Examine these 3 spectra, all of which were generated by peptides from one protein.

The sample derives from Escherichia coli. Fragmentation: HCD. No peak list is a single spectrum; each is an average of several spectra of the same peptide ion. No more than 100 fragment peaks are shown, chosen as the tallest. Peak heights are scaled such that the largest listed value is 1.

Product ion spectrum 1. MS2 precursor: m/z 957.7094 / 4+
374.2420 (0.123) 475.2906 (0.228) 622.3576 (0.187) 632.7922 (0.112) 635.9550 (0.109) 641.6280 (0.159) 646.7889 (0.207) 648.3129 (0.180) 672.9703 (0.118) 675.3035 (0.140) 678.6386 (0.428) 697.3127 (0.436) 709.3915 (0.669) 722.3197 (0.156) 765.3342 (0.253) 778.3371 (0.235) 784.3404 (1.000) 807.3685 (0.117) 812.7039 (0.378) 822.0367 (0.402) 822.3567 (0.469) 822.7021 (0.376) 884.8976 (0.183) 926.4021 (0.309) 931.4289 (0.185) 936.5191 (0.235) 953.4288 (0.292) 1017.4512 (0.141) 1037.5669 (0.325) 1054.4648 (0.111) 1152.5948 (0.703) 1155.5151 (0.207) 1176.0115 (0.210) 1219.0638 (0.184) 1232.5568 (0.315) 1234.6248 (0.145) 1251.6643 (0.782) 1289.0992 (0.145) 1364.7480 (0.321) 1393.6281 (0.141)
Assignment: VYRNDYDQTHTPMFHQMEGLIVDTNISFTNLK (confidence 99%)
Ion assignments: {"784.3404": "b19+++", "1251.6643": "y11", "1152.5948": "y10", "709.3915": "y6", "697.3127": "b11++", "678.6386": "b16+++", "822.0367": "b20+++", "1037.5669": "y9", "1364.7480": "y12", "1232.5568": "b20++", "926.4021": "b7", "953.4288": "b15++", "765.3342": "b18+++", "936.5191": "y8", "475.2906": "y4", "1176.0115": "b19++", "1155.5151": "b9", "646.7889": "b10++", "622.3576": "y5", "884.8976": "b14++", "648.3129": "b5", "722.3197": "b17+++", "1289.0992": "b21++", "1393.6281": "b11", "1017.4512": "b16++", "374.2420": "y3", "1054.4648": "b8", "635.9550": "b15+++"}

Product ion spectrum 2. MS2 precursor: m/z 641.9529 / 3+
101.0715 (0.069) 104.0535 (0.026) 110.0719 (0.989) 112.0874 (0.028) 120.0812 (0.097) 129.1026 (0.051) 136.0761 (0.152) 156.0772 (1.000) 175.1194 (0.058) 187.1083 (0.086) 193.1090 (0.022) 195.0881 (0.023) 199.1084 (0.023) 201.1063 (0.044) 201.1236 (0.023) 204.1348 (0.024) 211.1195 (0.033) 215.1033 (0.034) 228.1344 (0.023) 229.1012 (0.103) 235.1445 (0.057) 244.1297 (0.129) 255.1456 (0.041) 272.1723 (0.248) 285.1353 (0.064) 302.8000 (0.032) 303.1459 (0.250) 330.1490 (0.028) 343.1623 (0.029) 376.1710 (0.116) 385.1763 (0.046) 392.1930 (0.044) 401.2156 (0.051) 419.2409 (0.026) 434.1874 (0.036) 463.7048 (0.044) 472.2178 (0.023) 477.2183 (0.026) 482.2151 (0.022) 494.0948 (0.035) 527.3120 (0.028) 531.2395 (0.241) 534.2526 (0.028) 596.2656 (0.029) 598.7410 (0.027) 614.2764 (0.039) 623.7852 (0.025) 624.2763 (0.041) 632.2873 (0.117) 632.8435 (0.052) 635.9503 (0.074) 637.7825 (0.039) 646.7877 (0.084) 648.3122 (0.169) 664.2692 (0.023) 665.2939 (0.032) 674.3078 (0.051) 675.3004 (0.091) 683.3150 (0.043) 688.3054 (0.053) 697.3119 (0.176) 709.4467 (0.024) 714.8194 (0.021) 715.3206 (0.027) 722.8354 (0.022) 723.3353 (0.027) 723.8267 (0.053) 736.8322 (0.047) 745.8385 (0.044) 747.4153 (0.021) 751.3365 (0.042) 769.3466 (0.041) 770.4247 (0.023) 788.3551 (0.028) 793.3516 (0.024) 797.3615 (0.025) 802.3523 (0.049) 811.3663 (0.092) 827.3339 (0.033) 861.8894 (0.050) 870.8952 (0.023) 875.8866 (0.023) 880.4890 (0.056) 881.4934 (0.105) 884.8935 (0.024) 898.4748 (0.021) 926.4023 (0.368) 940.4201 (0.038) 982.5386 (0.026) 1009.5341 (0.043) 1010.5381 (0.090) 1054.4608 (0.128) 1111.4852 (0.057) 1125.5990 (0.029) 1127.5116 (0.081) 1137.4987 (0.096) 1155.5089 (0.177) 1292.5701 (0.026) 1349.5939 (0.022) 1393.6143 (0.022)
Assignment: VYRNDYDQTHTPMFH (confidence 99%)
Ion assignments: {"156.0772": "y1", "110.0719": "immonium H", "926.4023": "b7", "303.1459": "y2", "531.2395": "y4", "1155.5089": "b9", "697.3119": "b11++", "648.3122": "b5", "136.0761": "immonium Y", "1054.4608": "b8", "632.2873": "y5", "376.1710": "y6-H2O++", "229.1012": "int. PM", "120.0812": "immonium F", "1137.4987": "b9-H2O", "646.7877": "b10++", "1127.5116": "a9", "635.9503": "parent-H2O+++", "101.0715": "immonium Q", "285.1353": "y2-H2O", "235.1445": "a2", "688.3054": "b11-H2O++", "802.3523": "b13-H2O++", "736.8322": "b12-H2O++", "385.1763": "y6++", "201.1063": "int. PM-CO", "463.7048": "b7++", "745.8385": "b12++", "751.3365": "y6-H2O", "769.3466": "y6", "614.2764": "y5-H2O", "637.7825": "b10-H2O++", "434.1874": "y3", "330.1490": "int. TPM", "112.0874": "immonium R-NH3", "104.0535": "immonium M", "477.2183": "int. TPMF", "1292.5701": "b10", "419.2409": "b3", "884.8935": "b14++", "875.8866": "b14-H2O++", "199.1084": "int. TP", "1393.6143": "b11"}

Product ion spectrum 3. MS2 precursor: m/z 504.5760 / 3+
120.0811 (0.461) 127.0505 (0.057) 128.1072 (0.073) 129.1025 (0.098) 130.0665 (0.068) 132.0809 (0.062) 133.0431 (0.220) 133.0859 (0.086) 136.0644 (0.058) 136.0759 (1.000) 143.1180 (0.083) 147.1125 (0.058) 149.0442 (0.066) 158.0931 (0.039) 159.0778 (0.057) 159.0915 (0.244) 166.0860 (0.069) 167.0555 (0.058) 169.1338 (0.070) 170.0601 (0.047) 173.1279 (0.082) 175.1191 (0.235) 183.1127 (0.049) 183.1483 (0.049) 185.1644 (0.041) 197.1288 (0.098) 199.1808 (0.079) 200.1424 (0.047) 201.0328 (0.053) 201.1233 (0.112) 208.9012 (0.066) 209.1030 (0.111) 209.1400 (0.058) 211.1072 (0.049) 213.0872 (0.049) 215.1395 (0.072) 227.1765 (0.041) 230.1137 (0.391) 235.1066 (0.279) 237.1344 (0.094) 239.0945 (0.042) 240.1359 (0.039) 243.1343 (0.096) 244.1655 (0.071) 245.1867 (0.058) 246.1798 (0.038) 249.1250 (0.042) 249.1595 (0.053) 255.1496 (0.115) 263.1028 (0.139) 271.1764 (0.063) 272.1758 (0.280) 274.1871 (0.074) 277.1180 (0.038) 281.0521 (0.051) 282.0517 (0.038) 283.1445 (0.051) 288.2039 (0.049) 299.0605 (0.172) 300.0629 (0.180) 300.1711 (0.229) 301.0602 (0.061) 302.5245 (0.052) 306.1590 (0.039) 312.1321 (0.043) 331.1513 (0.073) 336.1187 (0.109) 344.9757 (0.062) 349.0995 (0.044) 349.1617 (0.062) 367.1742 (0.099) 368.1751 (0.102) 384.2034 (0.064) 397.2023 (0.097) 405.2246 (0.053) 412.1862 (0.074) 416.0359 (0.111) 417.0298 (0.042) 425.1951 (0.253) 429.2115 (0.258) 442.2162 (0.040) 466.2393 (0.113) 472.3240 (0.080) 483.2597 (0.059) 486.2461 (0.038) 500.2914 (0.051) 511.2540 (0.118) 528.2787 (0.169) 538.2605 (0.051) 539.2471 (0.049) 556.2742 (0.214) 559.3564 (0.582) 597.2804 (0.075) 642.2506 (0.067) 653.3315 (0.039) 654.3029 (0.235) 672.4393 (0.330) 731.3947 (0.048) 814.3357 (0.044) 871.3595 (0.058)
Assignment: WLEVLGC[Carbamidomethyl]GMVHPN (confidence 99%)
Ion assignments: {"230.1137": "y2", "272.1758": "a2", "429.2115": "b3", "425.1951": "int. GMVH", "159.0915": "immonium W", "654.3029": "y6", "300.1711": "b2", "133.0431": "immonium C(cam)", "528.2787": "b4", "466.2393": "y4", "368.1751": "int. MVH", "367.1742": "y3", "597.2804": "y5", "349.1617": "y3-H2O", "871.3595": "y8", "500.2914": "a4", "213.0872": "y2-NH3", "349.0995": "int. C[Carbamidomethyl]GM", "814.3357": "y7"}

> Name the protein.
Phenylalanine--tRNA ligase alpha subunit (pheS, P08312).

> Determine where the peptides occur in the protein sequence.
VYRNDYDQTHTPMFH (193-207), VYRNDYDQTHTPMFHQMEGLIVDTNISFTNLK (193-224), WLEVLGCGMVHPN (266-278).

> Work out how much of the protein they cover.
45 of 327 amino acid residues (14%).